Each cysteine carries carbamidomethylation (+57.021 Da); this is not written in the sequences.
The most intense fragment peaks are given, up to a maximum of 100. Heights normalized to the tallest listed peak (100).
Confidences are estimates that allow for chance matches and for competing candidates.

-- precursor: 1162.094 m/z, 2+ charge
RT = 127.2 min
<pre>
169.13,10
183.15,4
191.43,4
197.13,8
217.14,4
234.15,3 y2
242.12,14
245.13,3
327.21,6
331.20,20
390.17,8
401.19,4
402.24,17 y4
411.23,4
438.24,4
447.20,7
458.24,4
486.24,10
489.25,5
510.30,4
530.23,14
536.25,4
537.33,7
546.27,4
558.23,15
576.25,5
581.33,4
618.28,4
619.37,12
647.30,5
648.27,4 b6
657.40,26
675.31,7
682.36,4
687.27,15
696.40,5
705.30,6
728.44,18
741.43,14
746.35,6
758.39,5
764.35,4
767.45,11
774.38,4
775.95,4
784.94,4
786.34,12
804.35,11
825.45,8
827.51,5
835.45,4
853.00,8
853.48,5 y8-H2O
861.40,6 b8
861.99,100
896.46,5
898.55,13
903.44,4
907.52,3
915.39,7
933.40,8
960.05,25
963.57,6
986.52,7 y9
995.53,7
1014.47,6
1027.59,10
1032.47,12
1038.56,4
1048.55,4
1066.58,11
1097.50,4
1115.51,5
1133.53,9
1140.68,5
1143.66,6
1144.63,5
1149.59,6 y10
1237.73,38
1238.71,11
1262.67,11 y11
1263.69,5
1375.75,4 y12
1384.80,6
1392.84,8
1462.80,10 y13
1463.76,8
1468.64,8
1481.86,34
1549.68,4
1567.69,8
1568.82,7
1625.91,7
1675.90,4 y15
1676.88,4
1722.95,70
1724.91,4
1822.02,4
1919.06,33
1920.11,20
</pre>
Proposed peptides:
* NPESGYNVSLLYDLENLPASK (75%)
Precursor neutral mass: 2322.173 Da

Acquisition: Taxonomy: Homo sapiens. Recorded for this sample: strain: HK-2; material: cells; treatment: sodium oxalate. Proteins were subjected to digestion with trypsin. Spectra were recorded on Q Exactive using HCD fragmentation.